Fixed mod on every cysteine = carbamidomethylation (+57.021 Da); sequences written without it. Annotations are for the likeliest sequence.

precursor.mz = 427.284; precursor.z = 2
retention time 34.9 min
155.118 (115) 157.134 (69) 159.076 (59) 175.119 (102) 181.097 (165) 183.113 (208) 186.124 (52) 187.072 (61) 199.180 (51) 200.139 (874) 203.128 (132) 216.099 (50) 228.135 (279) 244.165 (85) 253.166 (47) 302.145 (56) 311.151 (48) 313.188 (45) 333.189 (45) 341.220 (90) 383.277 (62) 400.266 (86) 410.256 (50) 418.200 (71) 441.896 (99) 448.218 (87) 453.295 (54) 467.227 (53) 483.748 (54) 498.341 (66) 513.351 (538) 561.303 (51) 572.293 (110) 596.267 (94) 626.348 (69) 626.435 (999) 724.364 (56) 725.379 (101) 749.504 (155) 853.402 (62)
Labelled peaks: 244.17 = y2 +PK; 400.27 = y3 +R; 513.35 = y4 +I; 626.44 = y5 +L; 228.14 = b2 +NL; 341.22 = b3 +L; 200.14 = a2; 383.28 = internal LIR
Candidates, best first:
  NLLIRPK 95%
Modified residues: none
Chemical formula: C39H72N12O9
Calculated mass: 852.5545 Da
Matched intensity: 54%
Order taken from the database: N1-L2, P6-K7
Apparently also in the isolation window: NEALEKEYER (3+, m/z 427.54): 175.12 = y1; 467.23 = y3; 596.27 = y4; 724.36 = y5; 853.40 = y6

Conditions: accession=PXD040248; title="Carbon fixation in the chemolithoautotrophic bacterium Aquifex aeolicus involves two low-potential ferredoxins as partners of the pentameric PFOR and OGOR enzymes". Sampled organism(s): Aquifex aeolicus. Sample conditions: strain: VF5; material: cells; medium: SME mineral medium with H2/CO2 and thiosulfate; time: late exponential phase; extract: soluble fraction. The proteins underwent trypsin digestion. Note that the data were acquired on Q Exactive with HCD fragmentation.